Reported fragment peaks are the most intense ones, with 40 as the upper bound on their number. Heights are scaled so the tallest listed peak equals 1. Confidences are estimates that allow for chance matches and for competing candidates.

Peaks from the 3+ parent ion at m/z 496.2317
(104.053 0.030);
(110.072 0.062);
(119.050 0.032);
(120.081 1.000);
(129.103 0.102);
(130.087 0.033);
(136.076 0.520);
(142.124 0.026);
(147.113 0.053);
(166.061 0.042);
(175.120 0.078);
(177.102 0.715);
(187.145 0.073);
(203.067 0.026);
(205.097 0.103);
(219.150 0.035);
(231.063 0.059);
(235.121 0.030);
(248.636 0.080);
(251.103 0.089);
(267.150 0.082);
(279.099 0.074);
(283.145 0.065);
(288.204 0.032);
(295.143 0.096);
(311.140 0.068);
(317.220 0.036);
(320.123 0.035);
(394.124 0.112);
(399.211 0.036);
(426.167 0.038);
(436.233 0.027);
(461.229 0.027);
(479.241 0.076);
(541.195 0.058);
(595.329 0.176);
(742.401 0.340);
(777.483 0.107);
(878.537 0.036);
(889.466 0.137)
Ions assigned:
110.072 Imm-H
120.081 Imm-F
136.076 Imm-Y
175.120 y1
177.102 a2
203.067 DD-CO internal
205.097 b2
231.063 DD internal
235.121 PH internal
248.636 y4^2+
251.103 DY-CO internal
267.150 FF-CO internal
279.099 DY internal
283.145 YF-CO internal
295.143 FF internal
311.140 YF internal
320.123 b3
394.124 DDY internal
399.211 y3
426.167 DYF internal
436.233 y7-H2O^2+
479.241 y4-NH3
541.195 FDDY internal
595.329 y5
742.401 y6
889.466 y7
Top hit: GFDDYFFVPHSR
Assignment confidence: very strong, 99%
Modifications: none | Theoretical neutral mass: 1485.6677 Da | Intensity explained: 86% | Cleavages seen: 8 of 11 | Protein match: Homoserine O-acetyltransferase (metA, B0MAK1) | Position in protein: 182-193 | Protein's organism: Anaerostipes caccae | Precursor neutral mass: 1485.673 Da

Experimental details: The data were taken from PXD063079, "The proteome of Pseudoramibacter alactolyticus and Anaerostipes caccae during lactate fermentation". The study's record names Anaerostipes caccae and Pseudoramibacter alactolyticus. Conditions of this sample: material: cells; time: mid-exponential phase. The peptides result from digestion with trypsin. Acquisition details: instrument Q Exactive, fragmentation HCD.